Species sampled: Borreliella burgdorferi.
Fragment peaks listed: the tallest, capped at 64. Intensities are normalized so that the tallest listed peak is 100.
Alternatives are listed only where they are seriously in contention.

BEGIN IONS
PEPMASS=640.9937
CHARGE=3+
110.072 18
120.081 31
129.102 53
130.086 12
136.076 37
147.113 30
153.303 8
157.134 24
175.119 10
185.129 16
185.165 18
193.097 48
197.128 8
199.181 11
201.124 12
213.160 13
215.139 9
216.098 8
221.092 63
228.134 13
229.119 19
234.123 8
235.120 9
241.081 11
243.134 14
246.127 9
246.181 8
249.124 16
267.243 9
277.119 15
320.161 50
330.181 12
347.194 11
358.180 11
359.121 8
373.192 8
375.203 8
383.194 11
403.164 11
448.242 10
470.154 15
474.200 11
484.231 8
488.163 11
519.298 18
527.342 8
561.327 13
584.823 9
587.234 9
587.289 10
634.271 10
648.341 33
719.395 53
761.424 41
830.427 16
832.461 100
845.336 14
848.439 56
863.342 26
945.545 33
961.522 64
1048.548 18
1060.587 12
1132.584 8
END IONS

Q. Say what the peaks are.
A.
832.46,y7
129.10,y1-H2O
761.42,y6
945.55,y8
648.34,y5
120.08,imm. F
147.11,y1
863.34,b7
519.30,y4
249.12,a2
277.12,b2
845.34,b7-H2O
130.09,y1-NH3
488.16,internal-EEND
403.16,internal-LEC(cam)
474.20,internal-ALEC(cam)
358.18,b3-H2O
634.27,b5
359.12,internal-END
373.19,internal-C(cam)IV
246.18,y2

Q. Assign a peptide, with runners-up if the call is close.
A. EFVEENDLIALEC(cam)IVK
Confidence in the match: high
Other possibilities: none close